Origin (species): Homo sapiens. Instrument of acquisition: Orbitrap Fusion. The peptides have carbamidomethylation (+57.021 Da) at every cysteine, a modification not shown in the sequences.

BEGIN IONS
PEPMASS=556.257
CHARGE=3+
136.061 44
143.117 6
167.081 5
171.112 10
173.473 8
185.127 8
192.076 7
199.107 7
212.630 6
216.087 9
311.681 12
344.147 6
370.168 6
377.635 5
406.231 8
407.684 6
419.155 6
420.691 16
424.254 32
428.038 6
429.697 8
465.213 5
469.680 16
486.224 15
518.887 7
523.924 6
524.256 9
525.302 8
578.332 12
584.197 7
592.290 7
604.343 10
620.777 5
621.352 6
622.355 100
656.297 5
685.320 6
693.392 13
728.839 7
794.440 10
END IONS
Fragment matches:
171.112 int PT-CO
185.127 y1
199.107 int PT
212.630 y4^2
311.681 y6^2
344.147 b3-H3PO4
377.635 b7-H2O^2
424.254 y4
486.224 b5-H3PO4
525.302 y5
584.197 b5
604.343 y6-H2O
622.355 y6
693.392 y7
794.440 y8
Likeliest peptide: S(ph)HHAASTTTAPTPAAR(+10), 98%
PTMs: phosphorylation on S1 and a heavy SILAC label on R16; Monoisotopic mass: 1665.7500 Da; Species: Homo sapiens; Order taken from the database: S1-A5, S6-T8, P13-A15